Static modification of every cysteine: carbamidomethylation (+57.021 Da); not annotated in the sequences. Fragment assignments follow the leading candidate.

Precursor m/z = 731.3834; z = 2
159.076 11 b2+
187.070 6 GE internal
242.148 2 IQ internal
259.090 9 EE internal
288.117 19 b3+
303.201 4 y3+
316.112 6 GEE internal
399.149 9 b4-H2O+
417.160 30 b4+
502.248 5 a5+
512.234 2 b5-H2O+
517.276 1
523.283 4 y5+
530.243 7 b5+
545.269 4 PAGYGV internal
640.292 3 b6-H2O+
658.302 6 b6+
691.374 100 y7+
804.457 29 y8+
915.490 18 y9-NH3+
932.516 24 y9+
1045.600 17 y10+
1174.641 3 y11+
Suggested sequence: TGEEIQIPAGYGVK (99%)
PTMs: none
Formula: C65H104N16O22
Precursor mass error: +0.8 ppm
Bond coverage: 8 of 13
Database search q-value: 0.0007

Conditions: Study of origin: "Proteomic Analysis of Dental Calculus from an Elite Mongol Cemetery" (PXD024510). Dental calculus demineralised and proteins extracted by SP3 modified for calculus, trypsin digestion; nanoLC on C18 HSS T3 column, Q Exactive or Q Exactive HF, data-dependent top-12 HCD. Conditions of this sample: organism: Homo sapiens; material: dental calculus (archaeological); extract: SP3 protein extraction, trypsin digest. The proteins were cleaved with trypsin.